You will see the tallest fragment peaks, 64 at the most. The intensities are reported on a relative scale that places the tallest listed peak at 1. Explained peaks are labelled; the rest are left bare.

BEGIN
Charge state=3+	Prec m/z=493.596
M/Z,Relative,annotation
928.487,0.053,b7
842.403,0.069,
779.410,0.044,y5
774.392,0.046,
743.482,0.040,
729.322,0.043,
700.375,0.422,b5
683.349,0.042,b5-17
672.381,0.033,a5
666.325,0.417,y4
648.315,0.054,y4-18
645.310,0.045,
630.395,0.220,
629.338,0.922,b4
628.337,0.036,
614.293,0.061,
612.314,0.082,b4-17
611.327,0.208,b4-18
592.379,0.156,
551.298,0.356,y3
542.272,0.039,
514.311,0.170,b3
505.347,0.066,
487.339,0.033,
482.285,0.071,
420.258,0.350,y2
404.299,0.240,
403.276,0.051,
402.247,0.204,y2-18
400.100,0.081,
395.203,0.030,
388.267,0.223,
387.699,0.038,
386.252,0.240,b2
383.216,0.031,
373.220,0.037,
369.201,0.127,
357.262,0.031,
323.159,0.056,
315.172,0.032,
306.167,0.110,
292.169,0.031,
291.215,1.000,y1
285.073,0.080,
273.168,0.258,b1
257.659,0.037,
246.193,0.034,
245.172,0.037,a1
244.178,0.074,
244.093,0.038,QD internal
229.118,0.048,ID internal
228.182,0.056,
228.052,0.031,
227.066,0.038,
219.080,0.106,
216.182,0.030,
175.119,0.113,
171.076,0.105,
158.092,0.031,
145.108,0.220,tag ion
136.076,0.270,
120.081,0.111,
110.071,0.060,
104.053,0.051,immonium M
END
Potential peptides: {"[+144.1021]-QIQDAIDMEK[+144.1021]": "confident, 99%"}
Formula: C57[13C]6H107N15[15N]2O21S
Intensity explained: 62%
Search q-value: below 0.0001
From protein: ATP synthase peripheral stalk subunit b, mitochondrial (Atp5pb, Q9CQQ7)
Residues: 145-154
Stretches of unproven order: none

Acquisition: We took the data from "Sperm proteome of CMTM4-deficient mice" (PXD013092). The sample originates from Mus musculus. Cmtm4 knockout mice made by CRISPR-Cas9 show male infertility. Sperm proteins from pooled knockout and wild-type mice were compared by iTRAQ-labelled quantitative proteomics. Sample details: material: sperm; itraq mix: Cmtm4 knockout and wild type. Digestion protease: trypsin. Spectra from Q Exactive.